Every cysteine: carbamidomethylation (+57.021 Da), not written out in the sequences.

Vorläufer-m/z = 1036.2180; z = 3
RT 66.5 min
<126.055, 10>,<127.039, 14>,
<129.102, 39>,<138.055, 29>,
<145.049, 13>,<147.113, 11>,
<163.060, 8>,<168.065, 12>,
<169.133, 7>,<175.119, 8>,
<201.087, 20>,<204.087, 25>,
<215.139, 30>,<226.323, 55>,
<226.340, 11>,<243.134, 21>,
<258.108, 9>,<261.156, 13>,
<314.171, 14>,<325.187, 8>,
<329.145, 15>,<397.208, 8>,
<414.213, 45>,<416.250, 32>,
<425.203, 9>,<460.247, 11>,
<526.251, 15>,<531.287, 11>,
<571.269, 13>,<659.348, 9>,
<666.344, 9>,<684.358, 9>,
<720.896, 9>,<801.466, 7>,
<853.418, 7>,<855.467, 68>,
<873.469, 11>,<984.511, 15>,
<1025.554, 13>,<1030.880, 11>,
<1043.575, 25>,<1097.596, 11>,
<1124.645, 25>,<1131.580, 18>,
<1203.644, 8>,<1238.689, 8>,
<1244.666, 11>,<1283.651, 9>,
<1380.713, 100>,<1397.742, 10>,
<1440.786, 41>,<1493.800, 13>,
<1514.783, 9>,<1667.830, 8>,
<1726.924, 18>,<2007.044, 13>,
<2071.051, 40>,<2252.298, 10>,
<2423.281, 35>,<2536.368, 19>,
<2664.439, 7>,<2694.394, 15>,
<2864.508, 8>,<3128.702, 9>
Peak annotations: 129.102 -> y1-H2O | 147.113 -> y1 | 201.087 -> int(AE) | 215.139 -> a2 | 243.134 -> b2 | 258.108 -> int(EQ) | 261.156 -> y2 | 314.171 -> b3 | 325.187 -> int(PVQ) | 329.145 -> int(AEQ) | 397.208 -> int(LPGE) | 425.203 -> b4-H2O | 460.247 -> y4 | 526.251 -> int(PGELE) | 531.287 -> y5 | 571.269 -> b5 | 659.348 -> y6 | 666.344 -> b6-H2O | 684.358 -> b6 | 855.467 -> y8 | 984.511 -> y9 | 1097.596 -> y10 | 1283.651 -> y12 | 1380.713 -> y13 | 1493.800 -> y14 | 1726.924 -> b16 | 2423.281 -> y23 | 2536.368 -> y24 | 2664.439 -> y25 | 2864.508 -> y27
Ranking:
1) ELAEQLGLSTGEKEKLPGELEPVQAAQNK, probability 0.99
Mods: none
Chemical formula: C134H224N36O48
Intensity explained: 50%
Backbone bonds with an ion: 16 of 28
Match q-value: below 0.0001
Protein match: Eukaryotic translation initiation factor 3 subunit G (Eif3g, Q5RK09)
Residues: 181-209
Species: Rattus norvegicus
Neutral mass: 3105.632 Da

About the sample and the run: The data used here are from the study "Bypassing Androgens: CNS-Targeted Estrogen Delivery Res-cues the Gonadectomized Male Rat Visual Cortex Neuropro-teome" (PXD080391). The analysed material came from Rattus norvegicus. Sample conditions: strain: Brown Norway; material: visual cortex; treatment: orchiectomy. Enzyme: trypsin. Spectra were acquired on Orbitrap Exploris 480.